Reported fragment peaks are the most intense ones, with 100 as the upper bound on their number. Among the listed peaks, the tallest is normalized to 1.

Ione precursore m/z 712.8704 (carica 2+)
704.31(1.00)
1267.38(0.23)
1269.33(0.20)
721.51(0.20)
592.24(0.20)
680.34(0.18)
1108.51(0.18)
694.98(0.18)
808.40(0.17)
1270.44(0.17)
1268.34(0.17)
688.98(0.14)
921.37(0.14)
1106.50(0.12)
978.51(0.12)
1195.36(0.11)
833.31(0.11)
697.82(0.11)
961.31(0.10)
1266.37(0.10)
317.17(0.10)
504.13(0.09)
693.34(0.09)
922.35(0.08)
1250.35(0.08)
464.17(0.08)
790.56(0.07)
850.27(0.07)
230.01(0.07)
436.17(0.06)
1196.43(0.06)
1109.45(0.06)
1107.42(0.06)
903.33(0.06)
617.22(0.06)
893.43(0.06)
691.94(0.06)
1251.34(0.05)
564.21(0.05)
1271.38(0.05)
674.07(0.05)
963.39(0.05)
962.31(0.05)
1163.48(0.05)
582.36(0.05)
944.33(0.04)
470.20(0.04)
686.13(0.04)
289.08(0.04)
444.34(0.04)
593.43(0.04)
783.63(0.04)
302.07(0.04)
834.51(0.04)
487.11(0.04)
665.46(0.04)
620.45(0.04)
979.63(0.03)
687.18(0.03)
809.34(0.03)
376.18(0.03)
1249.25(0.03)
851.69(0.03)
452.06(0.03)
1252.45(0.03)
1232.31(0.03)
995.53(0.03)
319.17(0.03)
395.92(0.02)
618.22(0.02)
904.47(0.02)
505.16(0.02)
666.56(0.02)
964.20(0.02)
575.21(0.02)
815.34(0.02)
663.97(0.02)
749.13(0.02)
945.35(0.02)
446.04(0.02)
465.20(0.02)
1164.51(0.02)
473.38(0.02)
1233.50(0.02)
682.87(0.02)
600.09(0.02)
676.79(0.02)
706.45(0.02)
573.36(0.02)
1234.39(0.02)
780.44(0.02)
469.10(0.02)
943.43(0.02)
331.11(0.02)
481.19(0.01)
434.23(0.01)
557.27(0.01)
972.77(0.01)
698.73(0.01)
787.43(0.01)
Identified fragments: a1 289.08, y3-NH3 302.07, b1 317.17, y3 319.17, a2 436.17, b2 464.17, b2 13C 465.20, y5-NH3 487.11, y5 504.13, y5 13C 505.16, a3 564.21, b3-NH3 575.21, b3 592.24, b3 13C 593.43, y6 617.22, y6 13C 618.22, a4 693.34, y7 704.31, b4 721.51, b5 808.40, b5 13C 809.34, y8-H2O 815.34, y8 833.31, y8 13C 834.51, a6 893.43, b6-H2O 903.33, b6 921.37, b6 13C 922.35, y9-NH3 944.33, y9-NH3 13C 945.35, y9 961.31, y9 13C 962.31, b7 978.51, b7 13C 979.63, b8 1106.50, b8 13C 1107.42, y10 1108.51, y10 13C 1109.45, b9 1163.48, b9 13C 1164.51
ID: [+229.1629]-SFQESLGQGSR [0.99]
Modified residues: a TMT 6/10/11-plex tag on the N-terminus | Explained intensity: 54% | Bonds covered: 9 of 10

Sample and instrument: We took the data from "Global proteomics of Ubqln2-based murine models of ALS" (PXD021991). The study covers Homo sapiens and Mus musculus. Proteins were cut into peptides with trypsin. The experiment used CID for fragmentation. Fragments were measured at unit resolution, so match them within 0.5 m/z.